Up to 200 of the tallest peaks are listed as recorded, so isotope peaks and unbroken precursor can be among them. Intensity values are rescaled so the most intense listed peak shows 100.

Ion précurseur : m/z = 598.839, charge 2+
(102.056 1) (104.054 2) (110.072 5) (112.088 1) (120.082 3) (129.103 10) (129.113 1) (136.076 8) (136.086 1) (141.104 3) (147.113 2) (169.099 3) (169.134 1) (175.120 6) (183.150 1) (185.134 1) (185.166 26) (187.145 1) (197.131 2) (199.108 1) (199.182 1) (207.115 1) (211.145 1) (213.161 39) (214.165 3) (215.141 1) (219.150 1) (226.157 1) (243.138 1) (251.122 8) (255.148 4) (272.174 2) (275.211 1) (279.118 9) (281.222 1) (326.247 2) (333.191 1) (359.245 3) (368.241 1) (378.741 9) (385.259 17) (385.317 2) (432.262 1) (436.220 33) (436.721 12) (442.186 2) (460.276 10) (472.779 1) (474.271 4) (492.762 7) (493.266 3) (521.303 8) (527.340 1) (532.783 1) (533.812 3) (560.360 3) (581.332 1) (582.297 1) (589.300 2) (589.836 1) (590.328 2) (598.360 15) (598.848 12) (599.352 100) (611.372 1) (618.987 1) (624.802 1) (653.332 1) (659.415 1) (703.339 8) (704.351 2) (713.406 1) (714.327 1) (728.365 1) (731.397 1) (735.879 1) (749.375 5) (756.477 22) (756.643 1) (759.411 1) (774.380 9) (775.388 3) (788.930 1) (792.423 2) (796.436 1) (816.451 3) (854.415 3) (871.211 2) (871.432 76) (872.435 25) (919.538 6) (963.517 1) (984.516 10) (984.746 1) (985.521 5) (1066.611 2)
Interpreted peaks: y1 (175.120); y3 (359.245); y4 (474.271); y5 (589.300); y6 (703.339); y7 (774.380); y8 (871.432); y8++ (436.220); y9 (984.516); y9++ (492.762); b2 (213.161); b3 (326.247); y8-NH3 (854.415); a2 (185.166); p-H2O++ (589.836); p-NH3++ (590.328); int. PA-CO (141.104); int. PA (169.099); int. IP-CO (183.150); int. IP (211.145); immonium R-NH3 (112.088); immonium R (129.113); b2 M+1 (214.165); y8++ M+1 (436.721); y9++ M+1 (493.266); y7 M+1 (775.388); y8 M+1 (872.435); y9 M+1 (985.521)
Sequences that fit:
1. VIIPANDDAIR: near certain, 99%
Monoisotopic mass: 1195.6561 Da | Bonds covered: 8 of 10 | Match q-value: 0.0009 | From protein: Small ribosomal subunit protein uS2 (rpsB, A0A8S0Y3Y4) | Protein positions: 198-208 | Measured neutral mass: 1195.663 Da

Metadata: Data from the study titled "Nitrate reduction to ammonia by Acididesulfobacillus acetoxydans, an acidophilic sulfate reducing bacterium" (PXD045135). Source species: Acididesulfobacillus acetoxydans. Recorded for this sample: strain: DSM 29876; material: cells; medium: anoxic basal medium with glycerol and yeast extract; time: mid-exponential phase; treatment: sulfate as electron acceptor (20 mM sulfate). Digest: trypsin. For these measurements the instrument was Orbitrap Exploris 480 and fragmentation was done by HCD.